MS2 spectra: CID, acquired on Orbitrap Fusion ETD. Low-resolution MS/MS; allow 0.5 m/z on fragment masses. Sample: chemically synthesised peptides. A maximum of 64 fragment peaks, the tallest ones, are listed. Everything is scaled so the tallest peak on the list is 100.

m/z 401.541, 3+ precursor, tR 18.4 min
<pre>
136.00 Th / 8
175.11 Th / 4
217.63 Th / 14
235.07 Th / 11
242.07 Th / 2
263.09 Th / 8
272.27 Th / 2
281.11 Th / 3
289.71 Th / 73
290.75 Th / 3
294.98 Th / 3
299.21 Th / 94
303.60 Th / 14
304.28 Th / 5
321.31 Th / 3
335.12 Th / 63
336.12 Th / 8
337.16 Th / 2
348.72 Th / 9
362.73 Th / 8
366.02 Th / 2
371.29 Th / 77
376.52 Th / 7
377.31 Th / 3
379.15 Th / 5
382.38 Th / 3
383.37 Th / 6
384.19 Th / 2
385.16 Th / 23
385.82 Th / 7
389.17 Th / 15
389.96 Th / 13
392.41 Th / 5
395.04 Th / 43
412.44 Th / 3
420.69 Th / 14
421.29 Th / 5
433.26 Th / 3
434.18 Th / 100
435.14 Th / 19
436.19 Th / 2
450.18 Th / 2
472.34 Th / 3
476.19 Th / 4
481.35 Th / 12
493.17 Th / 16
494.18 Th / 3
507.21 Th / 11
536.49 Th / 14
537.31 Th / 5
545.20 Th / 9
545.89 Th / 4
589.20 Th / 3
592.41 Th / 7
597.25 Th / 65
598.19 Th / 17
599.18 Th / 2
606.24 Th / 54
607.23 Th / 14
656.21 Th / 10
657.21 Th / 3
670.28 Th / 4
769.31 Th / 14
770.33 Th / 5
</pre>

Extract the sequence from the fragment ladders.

At charge 3+, a precursor m/z of 401.541 gives a neutral mass of 1201.601 Da.

In the y series, reading runs from the C-terminus and begins at water plus a proton (19.018):
y1 175.11: +156.09 = R
y2 335.12: +160.01 = C(+57.02)
y3 434.18: +99.06 = V
y4 597.25: +163.07 = Y
From: last y ion; to: whole peptide (MH+); difference: 605.36 = a stretch that the mass alone does not identify

b series (read from the N-terminus; start 1.007, a proton):
b2 242.07: +241.06 = perhaps K/Q + L/I (order unknown)
b3 379.15: +137.08 = H
b4 450.18: +71.03 = A
b5 507.21: +57.03 = G
b6 606.24: +99.03 = V
b7 769.31: +163.07 = Y
Step from the final b ion to the whole peptide (MH+ - H2O): 415.29 = a stretch that the mass alone does not identify

Sequence with mass gaps: [241.06]HAGVYVC[+57.0215]R.

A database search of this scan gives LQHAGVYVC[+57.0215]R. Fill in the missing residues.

241.06 Da is LQ, whose residues add up to 241.143.
Total: 1201.603 Da calculated, 1201.601 Da from the precursor.

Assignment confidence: high, 99%
Assigned peaks:
136.00	immonium Y
175.11	y1
217.63	y3^2
242.07	b2
299.21	y4^2
303.60	b6^2
335.12	y2
348.72	y5^2
379.15	b3
385.16	b7^2
434.18	y3
435.14	y3 isotope
450.18	b4
481.35	y8^2
507.21	b5
545.20	y9^2
597.25	y4
598.19	y4 isotope
606.24	b6
607.23	b6 isotope
769.31	b7
770.33	b7 isotope